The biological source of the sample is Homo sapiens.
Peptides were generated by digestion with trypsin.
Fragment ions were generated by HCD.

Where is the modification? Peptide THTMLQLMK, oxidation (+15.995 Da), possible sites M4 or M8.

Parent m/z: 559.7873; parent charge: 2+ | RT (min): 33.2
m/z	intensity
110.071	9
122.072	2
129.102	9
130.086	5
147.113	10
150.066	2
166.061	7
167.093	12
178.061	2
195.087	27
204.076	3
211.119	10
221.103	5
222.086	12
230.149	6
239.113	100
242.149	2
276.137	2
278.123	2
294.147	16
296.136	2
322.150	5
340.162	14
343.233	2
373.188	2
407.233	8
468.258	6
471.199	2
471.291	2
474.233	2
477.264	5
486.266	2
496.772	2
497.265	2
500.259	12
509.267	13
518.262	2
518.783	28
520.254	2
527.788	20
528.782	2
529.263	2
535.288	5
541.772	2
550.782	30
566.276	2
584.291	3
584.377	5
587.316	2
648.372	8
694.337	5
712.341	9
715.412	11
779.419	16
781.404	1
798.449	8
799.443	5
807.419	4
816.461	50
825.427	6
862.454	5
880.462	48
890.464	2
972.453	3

Site: M8. Peptide: THTMLQLM[Oxidation]K. Checked against y2 at 294.147, y5 at 648.372 and b6 at 712.341: M8 fits, no fit for M4.

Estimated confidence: high
Peak labels:
147.113 → y1
294.147 → y2
407.233 → y3
535.288 → y4
648.372 → y5
779.419 → y6
880.462 → y7
509.267 → y8^2
239.113 → b2
340.162 → b3
471.199 → b4
584.291 → b5
712.341 → b6
825.427 → b7
972.453 → b8
129.102 → y1-18
130.086 → y1-17
230.149 → y2-64
276.137 → y2-18
343.233 → y3-64
471.291 → y4-64
518.262 → y4-17
584.377 → y5-64
715.412 → y6-64
816.461 → y7-64
862.454 → y7-18
477.264 → y8-64^2
500.259 → y8-18^2
221.103 → b2-18
322.150 → b3-18
566.276 → b5-18
694.337 → b6-18
807.419 → b7-18
211.119 → a2
527.788 → parent-64^2
550.782 → parent-18^2
242.149 → internal-LQ
373.188 → internal-MLQ
110.071 → H immonium